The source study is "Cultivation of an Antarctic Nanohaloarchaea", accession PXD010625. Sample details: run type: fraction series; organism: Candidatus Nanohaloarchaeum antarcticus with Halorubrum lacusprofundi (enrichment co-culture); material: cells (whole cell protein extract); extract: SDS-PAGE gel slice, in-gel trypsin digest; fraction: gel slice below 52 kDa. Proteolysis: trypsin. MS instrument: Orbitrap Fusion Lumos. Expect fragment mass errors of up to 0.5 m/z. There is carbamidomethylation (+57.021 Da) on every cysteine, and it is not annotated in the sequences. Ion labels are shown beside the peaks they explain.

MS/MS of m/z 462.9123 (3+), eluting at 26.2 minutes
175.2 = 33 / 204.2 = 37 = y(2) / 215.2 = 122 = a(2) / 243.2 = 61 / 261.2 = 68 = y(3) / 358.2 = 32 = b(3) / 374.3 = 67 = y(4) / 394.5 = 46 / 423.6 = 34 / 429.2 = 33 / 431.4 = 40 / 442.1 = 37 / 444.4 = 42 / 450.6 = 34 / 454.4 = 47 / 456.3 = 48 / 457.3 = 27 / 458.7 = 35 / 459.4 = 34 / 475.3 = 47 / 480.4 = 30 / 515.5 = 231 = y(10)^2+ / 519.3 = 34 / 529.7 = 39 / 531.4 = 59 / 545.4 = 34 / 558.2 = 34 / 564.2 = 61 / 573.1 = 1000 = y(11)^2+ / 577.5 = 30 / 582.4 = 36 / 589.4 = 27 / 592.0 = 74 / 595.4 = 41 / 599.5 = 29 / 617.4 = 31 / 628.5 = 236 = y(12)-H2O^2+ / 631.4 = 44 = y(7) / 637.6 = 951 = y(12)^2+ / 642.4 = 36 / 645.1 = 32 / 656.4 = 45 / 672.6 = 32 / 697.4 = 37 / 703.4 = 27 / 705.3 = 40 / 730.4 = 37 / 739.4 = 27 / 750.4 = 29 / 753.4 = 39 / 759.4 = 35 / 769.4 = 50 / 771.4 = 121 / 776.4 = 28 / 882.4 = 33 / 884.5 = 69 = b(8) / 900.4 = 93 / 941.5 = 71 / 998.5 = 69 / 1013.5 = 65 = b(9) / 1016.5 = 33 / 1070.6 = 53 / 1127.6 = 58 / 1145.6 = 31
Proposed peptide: LEDLERGAELGGK
Match confidence: 0.99
Mods: none
Mass error: +0.0 ppm
Share of listed intensity explained: 57%
Cleavages seen: 8 of 12
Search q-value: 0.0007
Observed mass: 1385.715 Da